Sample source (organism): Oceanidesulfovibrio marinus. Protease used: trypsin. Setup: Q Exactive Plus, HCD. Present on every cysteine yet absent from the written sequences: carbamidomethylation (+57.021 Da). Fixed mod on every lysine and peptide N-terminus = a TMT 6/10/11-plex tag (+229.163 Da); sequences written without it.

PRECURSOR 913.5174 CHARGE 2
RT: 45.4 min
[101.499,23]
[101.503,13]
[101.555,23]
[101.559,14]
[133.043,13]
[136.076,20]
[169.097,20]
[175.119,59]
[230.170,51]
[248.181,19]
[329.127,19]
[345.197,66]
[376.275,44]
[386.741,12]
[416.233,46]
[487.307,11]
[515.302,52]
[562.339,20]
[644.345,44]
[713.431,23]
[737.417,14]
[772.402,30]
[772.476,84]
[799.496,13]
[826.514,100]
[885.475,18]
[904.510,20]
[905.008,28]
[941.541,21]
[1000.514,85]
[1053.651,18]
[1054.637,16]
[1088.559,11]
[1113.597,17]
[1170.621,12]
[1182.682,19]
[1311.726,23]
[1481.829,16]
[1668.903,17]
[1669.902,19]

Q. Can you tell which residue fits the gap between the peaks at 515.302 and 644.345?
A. The separation is 129.043, consistent with glutamate (E) at residue mass 129.043.

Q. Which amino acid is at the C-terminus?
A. Arginine (R)

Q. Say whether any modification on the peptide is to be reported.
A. None.

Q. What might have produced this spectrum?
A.
1. DAVEQIDIGGPTLLR: very strong, 99%

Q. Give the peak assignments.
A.
175.119,y1+
713.431,y7+
826.514,y8+
941.541,y9+
1182.682,y11+
1311.726,y12+
1481.829,y14+
345.197,b1+
416.233,b2+
515.302,b3+
644.345,b4+
772.402,b5+
1000.514,b7+
1113.597,b8+
1170.621,b9+
487.307,a3+
904.510,p-H2O++
905.008,p-NH3++
230.170,cleaved tag

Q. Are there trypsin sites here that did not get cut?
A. Zero missed sites.

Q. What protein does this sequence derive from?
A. IMP cyclohydrolase (DQK91_21575, A0A6P1Z9S0), residues 121 to 135.

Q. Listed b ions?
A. b1, b2, b3, b4, b5, b7, b8 and b9.

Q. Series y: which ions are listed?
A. y1, y7, y8, y9, y11, y12 and y14.